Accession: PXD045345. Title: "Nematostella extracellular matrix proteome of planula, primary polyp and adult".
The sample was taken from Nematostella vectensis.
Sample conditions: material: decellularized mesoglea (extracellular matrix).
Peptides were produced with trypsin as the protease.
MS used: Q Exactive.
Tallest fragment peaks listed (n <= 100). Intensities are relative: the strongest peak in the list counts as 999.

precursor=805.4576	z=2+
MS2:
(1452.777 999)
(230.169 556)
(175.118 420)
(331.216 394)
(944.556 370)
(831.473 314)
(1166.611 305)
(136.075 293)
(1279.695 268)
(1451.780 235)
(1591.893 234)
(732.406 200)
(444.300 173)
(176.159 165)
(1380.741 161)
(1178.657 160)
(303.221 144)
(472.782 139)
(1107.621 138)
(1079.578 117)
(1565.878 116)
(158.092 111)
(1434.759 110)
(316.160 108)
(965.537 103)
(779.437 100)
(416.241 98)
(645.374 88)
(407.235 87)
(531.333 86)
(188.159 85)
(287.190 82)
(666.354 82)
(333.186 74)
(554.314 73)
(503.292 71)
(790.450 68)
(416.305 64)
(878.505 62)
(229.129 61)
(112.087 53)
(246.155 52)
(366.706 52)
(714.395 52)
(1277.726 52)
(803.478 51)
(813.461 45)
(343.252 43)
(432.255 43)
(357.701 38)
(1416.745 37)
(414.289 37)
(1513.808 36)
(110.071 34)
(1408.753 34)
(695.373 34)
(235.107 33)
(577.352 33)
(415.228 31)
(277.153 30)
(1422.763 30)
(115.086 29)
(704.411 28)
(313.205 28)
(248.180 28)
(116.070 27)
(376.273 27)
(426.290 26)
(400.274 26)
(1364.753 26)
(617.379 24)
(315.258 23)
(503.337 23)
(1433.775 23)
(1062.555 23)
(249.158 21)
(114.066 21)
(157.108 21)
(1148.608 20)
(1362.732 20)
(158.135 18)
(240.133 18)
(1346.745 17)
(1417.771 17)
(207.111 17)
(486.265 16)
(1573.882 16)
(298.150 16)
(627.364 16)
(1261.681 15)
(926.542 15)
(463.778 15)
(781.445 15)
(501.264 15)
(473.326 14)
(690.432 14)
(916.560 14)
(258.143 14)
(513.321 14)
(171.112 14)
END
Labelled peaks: 112.087 (Imm-R-NH3); 136.075 (Imm-Y); 157.108 (y1-H2O); 158.092 (y1-NH3); 171.112 (internal AV); 175.118 (y1); 207.111 (internal YA-CO); 229.129 (y2-NH3); 230.169 (intact tag); 235.107 (internal YA); 240.133 (internal AVS-H2O); 246.155 (y2); 249.158 (internal LY-CO); 258.143 (internal AVS); 277.153 (internal LY); 303.221 (a1); 316.160 (y3-NH3); 331.216 (b1); 333.186 (y3); 415.228 (y4-NH3); 416.305 (a2); 426.290 (b2-H2O); 432.255 (y4); 444.300 (b2); 486.265 (y5-NH3); 503.292 (y5); 503.337 (a3); 513.321 (b3-H2O); 531.333 (b3); 617.379 (a4); 627.364 (b4-H2O); 645.374 (b4); 666.354 (y6); 704.411 (a5); 714.395 (b5-H2O); 732.406 (b5); 779.437 (y7); 803.478 (a6); 813.461 (b6-H2O); 831.473 (b6); 878.505 (y8); 916.560 (a7); 926.542 (b7-H2O); 944.556 (b7); 965.537 (y9); 1062.555 (y10-NH3); 1079.578 (y10); 1107.621 (b8); 1148.608 (y11-H2O); 1166.611 (y11); 1178.657 (b9); 1261.681 (y12-H2O); 1277.726 (b10); 1279.695 (y12); 1346.745 (b11-H2O); 1364.753 (b11); 1417.771 (b12-H2O)
Possible peptides:
  (+229.16)-TLSNSVLYAVSAR, firm, 99%
Formula: C68[13C]4H121N18[15N]O22; Monoisotopic mass: 1608.9038 Da; Protein: Uncharacterized protein (NEMVEDRAFT_v1g243450, A7S7W7); Measured neutral mass: 1608.901 Da; Order not fixed by the main ion series: none